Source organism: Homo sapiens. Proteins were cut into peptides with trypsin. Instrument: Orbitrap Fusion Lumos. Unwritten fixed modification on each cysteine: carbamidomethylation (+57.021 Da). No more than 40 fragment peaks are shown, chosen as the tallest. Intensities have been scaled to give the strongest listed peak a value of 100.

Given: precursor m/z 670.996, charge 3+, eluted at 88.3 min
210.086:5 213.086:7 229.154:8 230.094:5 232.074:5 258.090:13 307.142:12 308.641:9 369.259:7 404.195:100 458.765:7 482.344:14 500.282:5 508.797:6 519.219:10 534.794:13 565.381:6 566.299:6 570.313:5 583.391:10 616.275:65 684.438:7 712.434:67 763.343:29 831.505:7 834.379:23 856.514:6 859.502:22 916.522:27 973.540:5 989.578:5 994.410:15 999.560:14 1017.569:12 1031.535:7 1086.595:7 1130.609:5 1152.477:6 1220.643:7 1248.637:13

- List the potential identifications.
    RIVITEFGTCAFPDPCK: 0.99

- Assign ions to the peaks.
  int(PD) = 213.086 | int(PC-28) = 230.094 | int(CA) = 232.074 | int(PC) = 258.090 | y2 = 307.142 | y5^2+ = 308.641 | b3 = 369.259 | y3 = 404.195 | b8^2+ = 458.765 | b4 = 482.344 | b9-18^2+ = 500.282 | y4 = 519.219 | b5-18 = 565.381 | b5 = 583.391 | y5 = 616.275 | a6 = 684.438 | b6 = 712.434 | y6 = 763.343 | a7 = 831.505 | y7 = 834.379 | b7 = 859.502 | b8 = 916.522 | a9 = 989.578 | y8 = 994.410 | b9-18 = 999.560 | b9 = 1017.569 | y10 = 1152.477 | a11 = 1220.643 | b11 = 1248.637

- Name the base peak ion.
  m/z 404.195 is labelled y3, which refers to the last 3 residues (PCK), charge 1+.

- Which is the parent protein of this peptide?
  Retinoid isomerohydrolase (RPE65, Q16518), residues 97 to 113.

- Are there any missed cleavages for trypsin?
  1, on the C-terminal side of R1.

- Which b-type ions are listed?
  b3, b4, b5, b6, b7, b8, b9 and b11.